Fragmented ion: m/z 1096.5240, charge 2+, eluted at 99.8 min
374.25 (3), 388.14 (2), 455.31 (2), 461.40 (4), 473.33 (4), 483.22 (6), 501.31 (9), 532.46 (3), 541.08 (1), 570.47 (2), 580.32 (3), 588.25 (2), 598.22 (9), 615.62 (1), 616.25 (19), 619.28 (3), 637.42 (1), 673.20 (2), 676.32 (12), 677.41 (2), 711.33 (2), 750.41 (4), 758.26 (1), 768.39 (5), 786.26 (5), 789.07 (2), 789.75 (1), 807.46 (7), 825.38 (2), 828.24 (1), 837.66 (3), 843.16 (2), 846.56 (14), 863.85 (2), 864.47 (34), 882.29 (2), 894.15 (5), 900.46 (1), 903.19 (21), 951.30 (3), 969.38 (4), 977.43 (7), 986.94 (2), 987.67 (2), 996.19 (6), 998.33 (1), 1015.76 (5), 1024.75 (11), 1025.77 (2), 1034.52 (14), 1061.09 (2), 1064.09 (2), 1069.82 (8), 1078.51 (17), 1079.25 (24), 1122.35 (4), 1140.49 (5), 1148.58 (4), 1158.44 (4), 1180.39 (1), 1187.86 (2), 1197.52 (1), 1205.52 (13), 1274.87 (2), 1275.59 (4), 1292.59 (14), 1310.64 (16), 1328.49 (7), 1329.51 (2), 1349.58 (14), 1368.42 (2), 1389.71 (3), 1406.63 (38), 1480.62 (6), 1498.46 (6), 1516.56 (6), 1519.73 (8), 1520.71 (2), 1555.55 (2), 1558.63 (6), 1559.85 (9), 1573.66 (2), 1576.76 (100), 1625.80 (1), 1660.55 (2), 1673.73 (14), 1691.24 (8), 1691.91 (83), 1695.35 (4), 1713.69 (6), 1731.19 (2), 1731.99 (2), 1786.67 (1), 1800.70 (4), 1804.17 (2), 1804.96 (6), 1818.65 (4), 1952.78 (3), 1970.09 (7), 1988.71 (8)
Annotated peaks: {"374.25": "y4", "461.40": "y5 +S", "619.28": "y7 +SA", "676.32": "y8 +G", "807.46": "y9 +M", "864.47": "y10 +G", "977.43": "y11 +L", "1034.52": "y12 +G", "1148.58": "y13 +N", "1205.52": "y14 +G", "1292.59": "y15 +S", "1349.58": "y16 +G", "1406.63": "y17 +G", "1519.73": "y18 +L", "1576.76": "y19 +G", "789.07": "y19++", "1691.91": "y20 +N[+0.9840]", "846.56": "y20++", "1804.96": "y21 +L", "903.19": "y21++", "996.19": "y22++ +W", "1024.75": "y23++ +G", "388.14": "b4", "501.31": "b5 +L", "616.25": "b6 +N[+0.9840]", "786.26": "b8 +GL", "1158.44": "b13", "1328.49": "b15 +GL", "1516.56": "b17 +GM", "1573.66": "b18 +G", "1818.65": "b21 +SAS", "1275.59": "y15-NH3", "1389.71": "y17-NH3", "1559.85": "y19-NH3", "1673.73": "y20-H2O", "483.22": "b5-H2O", "598.22": "b6-H2O", "768.39": "b8-H2O", "825.38": "b9-H2O", "882.29": "b10-H2O", "969.38": "b11-H2O", "1140.49": "b13-H2O", "1197.52": "b14-H2O", "1310.64": "b15-H2O", "1713.69": "b20-H2O", "1800.70": "b21-H2O", "473.33": "a5", "677.41": "y8 iso1", "1329.51": "b15 iso1", "1520.71": "y18 iso1"}
Possible peptides:
1) GSGWLN[+0.9840]GLGGSGNGLGMGSASGLGK - 0.99
Modified residues: deamidation on N6; Elemental formula: C91H146N28O33S; Mass error: +0.3 ppm; Bonds covered: 19 of 24; Organism: Trichonephila clavipes; Precursor neutral mass: 2191.033 Da; Order not fixed by the main ion series: G1-S2, S19-A20, G22-K25

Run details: Species of origin: Trichonephila clavipes. Sample details: material: dragline silk. Digest: trypsin. Analysis was carried out on LTQ Orbitrap. Expect fragment mass errors of up to 0.5 m/z.